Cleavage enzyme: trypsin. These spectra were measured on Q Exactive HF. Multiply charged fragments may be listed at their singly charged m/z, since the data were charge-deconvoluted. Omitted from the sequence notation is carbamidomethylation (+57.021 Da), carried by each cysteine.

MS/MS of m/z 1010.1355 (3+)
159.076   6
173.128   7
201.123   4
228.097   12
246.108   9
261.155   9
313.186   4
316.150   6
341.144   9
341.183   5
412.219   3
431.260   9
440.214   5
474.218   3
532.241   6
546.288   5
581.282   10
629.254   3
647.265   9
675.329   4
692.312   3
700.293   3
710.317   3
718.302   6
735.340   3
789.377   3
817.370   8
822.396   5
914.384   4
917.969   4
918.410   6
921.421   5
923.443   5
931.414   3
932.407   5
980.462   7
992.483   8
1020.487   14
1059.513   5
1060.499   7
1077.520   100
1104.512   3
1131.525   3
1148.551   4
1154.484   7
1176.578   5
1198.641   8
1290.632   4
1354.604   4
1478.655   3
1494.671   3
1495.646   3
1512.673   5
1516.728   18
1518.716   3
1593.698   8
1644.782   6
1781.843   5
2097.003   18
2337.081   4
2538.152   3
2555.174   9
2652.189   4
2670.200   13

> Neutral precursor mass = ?
Using (m/z − 1.00728) × 3, the mass is 3027.385 Da.

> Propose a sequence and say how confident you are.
{"SASIDSNQEPFAHGAPENVPGTFEDAVNK": "99%"}

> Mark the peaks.
159.08 -> b2, 173.13 -> internal SI-28, 201.12 -> internal SI, 228.10 -> b3-18, 246.11 -> b3, 261.16 -> y2, 316.15 -> internal SID, 341.14 -> internal PEN, 341.18 -> b4-18, 431.26 -> y4, 440.21 -> internal PENV, 474.22 -> b5, 532.24 -> internal PGTFE, 546.29 -> y5, 581.28 -> internal PFAHGA, 647.27 -> internal PGTFED, 675.33 -> y6, 822.40 -> y7, 914.38 -> b9-18, 923.44 -> y8, 980.46 -> y9, 1059.51 -> y10-18, 1060.50 -> y10-17, 1077.52 -> y10, 1104.51 -> y21-18^2, 1176.58 -> y11, 1290.63 -> y12, 1494.67 -> b15-18, 1495.65 -> b15-17, 1512.67 -> b15, 1516.73 -> y14, 1644.78 -> y16, 1781.84 -> y17, 2097.00 -> y20, 2538.15 -> y24-17, 2555.17 -> y24, 2670.20 -> y25

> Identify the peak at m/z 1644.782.
At m/z 1644.782 the ion is y16, which denotes the last 16 residues (GAPENVPGTFEDAVNK), charge 1+.

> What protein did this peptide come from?
Malic enzyme (Me2, A0A9J7FCB0), residues 437 to 465.

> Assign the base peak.
The ion y10 accounts for m/z 1077.520: the last 10 residues (PGTFEDAVNK), charge 1+.